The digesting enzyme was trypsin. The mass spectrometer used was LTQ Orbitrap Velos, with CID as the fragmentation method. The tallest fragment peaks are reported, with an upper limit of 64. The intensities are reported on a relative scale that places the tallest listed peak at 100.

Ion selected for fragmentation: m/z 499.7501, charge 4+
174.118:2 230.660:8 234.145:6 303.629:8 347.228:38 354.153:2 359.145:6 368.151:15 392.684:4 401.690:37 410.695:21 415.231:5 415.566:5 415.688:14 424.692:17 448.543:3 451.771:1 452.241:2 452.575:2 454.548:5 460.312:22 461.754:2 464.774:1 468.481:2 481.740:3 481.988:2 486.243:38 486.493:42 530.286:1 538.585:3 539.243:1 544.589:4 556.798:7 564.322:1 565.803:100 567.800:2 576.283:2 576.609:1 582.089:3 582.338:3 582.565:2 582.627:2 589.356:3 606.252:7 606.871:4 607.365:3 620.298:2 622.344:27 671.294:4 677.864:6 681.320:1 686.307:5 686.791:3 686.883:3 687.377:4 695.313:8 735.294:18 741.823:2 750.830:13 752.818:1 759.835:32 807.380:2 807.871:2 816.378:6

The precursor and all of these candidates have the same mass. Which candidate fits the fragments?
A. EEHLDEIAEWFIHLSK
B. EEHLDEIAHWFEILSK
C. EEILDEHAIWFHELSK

It is B, EEHLDEIAHWFEILSK. b and y ions with a match: 7 for A, 11 for B and 5 for C.

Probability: 99%
Peak labels:
y2	234.145
y3	347.228
y3(2+)	174.118
y4	460.312
y4(2+)	230.660
y5	589.356
y7(2+)	461.754
y8(2+)	530.286
y9(2+)	565.803
y10(2+)	622.344
y10(3+)	415.231
y9-H2O(2+)	556.798
y11-H2O(2+)	677.864
b5-H2O	606.252
b5-H2O(2+)	303.629
b6-H2O	735.294
b7-H2O(2+)	424.692
b11-H2O(2+)	695.313
b12-H2O(2+)	759.835
b13-H2O(2+)	816.378
int(WFEI)	576.283
y10(3+) isotope	415.566